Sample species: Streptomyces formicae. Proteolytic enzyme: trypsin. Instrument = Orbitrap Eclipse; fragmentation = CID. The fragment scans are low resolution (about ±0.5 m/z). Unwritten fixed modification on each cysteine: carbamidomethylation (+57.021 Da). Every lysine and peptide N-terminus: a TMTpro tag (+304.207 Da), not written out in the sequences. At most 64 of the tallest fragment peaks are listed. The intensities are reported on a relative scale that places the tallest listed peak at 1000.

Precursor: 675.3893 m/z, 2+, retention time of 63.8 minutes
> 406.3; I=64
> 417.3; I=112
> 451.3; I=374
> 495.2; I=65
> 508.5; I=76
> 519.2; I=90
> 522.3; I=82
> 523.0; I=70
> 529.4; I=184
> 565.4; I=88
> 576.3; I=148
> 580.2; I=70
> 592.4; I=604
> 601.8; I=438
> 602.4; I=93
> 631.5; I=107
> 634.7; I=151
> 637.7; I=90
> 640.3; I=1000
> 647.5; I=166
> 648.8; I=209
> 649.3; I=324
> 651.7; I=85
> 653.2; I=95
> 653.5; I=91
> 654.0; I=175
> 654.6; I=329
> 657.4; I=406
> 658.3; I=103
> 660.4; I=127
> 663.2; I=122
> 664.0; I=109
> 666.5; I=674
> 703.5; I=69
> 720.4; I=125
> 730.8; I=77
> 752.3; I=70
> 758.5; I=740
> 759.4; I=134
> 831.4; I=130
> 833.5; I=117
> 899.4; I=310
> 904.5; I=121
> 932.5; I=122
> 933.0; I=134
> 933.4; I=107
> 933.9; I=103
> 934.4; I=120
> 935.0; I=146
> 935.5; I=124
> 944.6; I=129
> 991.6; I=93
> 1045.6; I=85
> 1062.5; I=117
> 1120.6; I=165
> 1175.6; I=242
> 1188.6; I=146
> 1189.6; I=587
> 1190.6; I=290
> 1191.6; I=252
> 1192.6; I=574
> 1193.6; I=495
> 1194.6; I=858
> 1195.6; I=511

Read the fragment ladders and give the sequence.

Precursor neutral mass is 1348.764 Da (m/z 675.3893, charge state 2+).

Starting from a proton (1.007), the b series reads from the N-terminus:
b1 406.3: +405.3 = T with the terminal +304.21
b ion 592.4: +186.1 = a gap, perhaps W, or A + D, or E + G, or S + V
b ion 720.4: +128.0 = Q
b ion 833.5: +113.1 = L/I
b ion 904.5: +71.0 = A
b ion 991.6: +87.1 = S
b ion 1062.5: +70.9 = A
b ion 1175.6: +113.1 = L/I
The gap from the last b ion to the whole peptide (MH+, less water) is 156.2, which corresponds to R

Together the steps give T<gap 186.1>QLASALR, with each open stretch written as its mass. L stands for leucine or isoleucine, which have the same mass.

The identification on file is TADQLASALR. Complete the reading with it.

186.1 = AD (calculated 186.064)
Calculated mass 1348.764 Da; observed 1348.764 Da.

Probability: 0.99
Fragment annotation: 758.5 -> y7, 944.6 -> y9 +AD, 406.3 -> b1 +T, 592.4 -> b3 +AD, 720.4 -> b4 +Q, 833.5 -> b5 +L, 904.5 -> b6 +A, 991.6 -> b7 +S, 1062.5 -> b8 +A, 1175.6 -> b9 +L, 703.5 -> b4-NH3, 1045.6 -> b8-NH3, 666.5 -> p-H2O 2+, 759.4 -> y7 M+1